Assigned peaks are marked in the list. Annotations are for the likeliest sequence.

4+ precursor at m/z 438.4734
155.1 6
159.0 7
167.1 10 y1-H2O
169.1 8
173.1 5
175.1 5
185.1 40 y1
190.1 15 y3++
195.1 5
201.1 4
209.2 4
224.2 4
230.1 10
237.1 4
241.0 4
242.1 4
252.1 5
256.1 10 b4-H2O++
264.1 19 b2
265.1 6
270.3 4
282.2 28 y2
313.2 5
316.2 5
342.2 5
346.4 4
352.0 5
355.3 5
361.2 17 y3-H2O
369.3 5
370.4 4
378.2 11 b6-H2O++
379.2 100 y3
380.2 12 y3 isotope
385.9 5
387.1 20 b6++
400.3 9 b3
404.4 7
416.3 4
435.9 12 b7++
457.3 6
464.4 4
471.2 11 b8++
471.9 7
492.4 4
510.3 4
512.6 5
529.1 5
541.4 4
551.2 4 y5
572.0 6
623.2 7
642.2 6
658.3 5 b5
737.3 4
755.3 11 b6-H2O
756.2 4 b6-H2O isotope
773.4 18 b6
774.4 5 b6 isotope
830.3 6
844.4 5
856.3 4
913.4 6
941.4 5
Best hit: R[Label:13C(6)15N(4)]PK[Label:13C(6)15N(2)]EEDPATGTGDPPR[Label:13C(6)15N(4)], 0.99
Chemical formula: C53[13C]18H115N13[15N]10O27
Matched intensity: 61%
Cleavages seen: 10 of 15
Neutral mass: 1749.864 Da

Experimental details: In terms of species, the sample is from Homo sapiens. Instrument used: Orbitrap Fusion. MS2 resolution: low (0.5 m/z tolerance).